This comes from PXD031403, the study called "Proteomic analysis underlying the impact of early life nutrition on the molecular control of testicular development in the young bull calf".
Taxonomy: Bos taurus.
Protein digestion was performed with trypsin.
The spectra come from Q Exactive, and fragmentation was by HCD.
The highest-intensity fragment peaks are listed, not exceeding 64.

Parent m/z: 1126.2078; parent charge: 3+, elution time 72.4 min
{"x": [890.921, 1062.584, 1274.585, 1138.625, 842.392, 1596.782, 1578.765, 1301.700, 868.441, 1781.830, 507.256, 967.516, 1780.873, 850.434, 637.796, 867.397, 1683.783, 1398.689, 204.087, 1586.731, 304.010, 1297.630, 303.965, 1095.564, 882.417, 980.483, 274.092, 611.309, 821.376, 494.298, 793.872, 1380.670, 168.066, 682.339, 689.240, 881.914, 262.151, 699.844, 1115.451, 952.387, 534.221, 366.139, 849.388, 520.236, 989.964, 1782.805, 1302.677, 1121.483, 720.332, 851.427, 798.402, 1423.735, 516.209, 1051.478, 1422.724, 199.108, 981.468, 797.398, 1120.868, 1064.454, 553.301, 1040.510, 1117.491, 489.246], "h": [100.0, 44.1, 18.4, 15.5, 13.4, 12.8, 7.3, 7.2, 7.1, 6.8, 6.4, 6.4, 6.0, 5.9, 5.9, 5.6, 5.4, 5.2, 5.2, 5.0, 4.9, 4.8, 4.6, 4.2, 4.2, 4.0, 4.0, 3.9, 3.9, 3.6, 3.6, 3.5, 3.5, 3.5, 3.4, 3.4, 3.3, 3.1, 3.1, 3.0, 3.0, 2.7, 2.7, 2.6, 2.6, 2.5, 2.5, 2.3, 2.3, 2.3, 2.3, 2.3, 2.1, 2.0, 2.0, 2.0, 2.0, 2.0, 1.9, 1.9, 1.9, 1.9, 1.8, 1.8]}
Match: APPSSIESVVQSDTPTPPPSQPLNETAEEESR 90%
Modifications: none
Formula: C142H226N38O57
Mass error: +1.8 ppm
Explained intensity: 59%
Neutral mass: 3375.602 Da
Fragment assignments: 199.11 (internal TP), 262.15 (y2), 507.26 (internal PPPSQ), 520.24 (y4), 553.30 (b6), 637.80 (y11²⁺), 682.34 (b7), 793.87 (y14²⁺), 821.38 (y7), 842.39 (y15²⁺), 850.43 (b9-H2O), 868.44 (b9), 881.91 (y16-H2O²⁺), 882.42 (y16-NH3²⁺), 890.92 (y16²⁺), 967.52 (b10), 981.47 (y18-NH3²⁺), 989.96 (y18²⁺), 1040.51 (y19²⁺), 1064.45 (y9), 1095.56 (b11), 1274.59 (y11), 1297.63 (b13), 1380.67 (b14-H2O), 1398.69 (b14), 1578.77 (b16-H2O), 1586.73 (y14), 1596.78 (b16), 1683.78 (y15)